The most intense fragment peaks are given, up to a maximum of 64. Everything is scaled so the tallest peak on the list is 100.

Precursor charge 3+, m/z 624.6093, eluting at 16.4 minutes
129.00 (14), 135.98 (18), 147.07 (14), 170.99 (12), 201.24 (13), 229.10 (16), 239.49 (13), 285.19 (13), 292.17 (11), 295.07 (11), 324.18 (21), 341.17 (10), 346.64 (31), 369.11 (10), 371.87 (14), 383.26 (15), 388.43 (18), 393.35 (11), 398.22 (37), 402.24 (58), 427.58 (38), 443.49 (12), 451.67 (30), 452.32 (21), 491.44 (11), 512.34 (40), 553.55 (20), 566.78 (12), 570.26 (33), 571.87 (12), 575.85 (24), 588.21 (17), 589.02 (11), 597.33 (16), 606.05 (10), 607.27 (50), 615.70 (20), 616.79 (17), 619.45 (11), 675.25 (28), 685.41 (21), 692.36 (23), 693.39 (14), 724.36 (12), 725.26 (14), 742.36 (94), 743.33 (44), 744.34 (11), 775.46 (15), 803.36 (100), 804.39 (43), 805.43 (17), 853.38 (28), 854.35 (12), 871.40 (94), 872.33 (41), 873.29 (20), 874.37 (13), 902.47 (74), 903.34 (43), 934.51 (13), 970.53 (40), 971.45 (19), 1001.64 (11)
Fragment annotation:
y(3) 341.17
y(4) 398.22
y(6) 570.26
y(7) 685.41
y(8) 742.36
y(8)++ 371.87
y(9) 871.40
y(10) 970.53
b(4) 383.26
b(5) 512.34
b(6) 675.25
b(7) 803.36
b(7)++ 402.24
b(8) 902.47
b(9) 1001.64
y(8)-H2O 724.36
y(1) or a(2) 147.07
y(3)-NH3 or y(10)+++ 324.18
Imm-Y 135.98
y(8) 13C 743.33
b(7) 13C 804.39
y(9) 13C 872.33
b(8) 13C 903.34
y(10) 13C 971.45
Best match: SSHAEYQVVEGDGDGGHK, probability 99%
Theoretical neutral mass: 1870.8082 Da; Backbone bonds with an ion: 11 of 17; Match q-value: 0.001; Organism: Mus musculus; Neutral mass: 1870.806 Da; Cleavage: one end was not made by the enzyme; Residues the ladder does not order: S1-A4, G13-D14, G16-K18

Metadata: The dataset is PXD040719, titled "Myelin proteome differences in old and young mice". The specimen is from Mus musculus. Sample details: strain: C57BL/6J; material: sciatic nerve myelin fraction (pooled nerves); extract: myelin isolated by sucrose gradient ultracentrifugation. Proteolysis was carried out with trypsin. For these measurements the instrument was Orbitrap Fusion Lumos and fragmentation was done by HCD. MS2 resolution: low (0.5 m/z tolerance).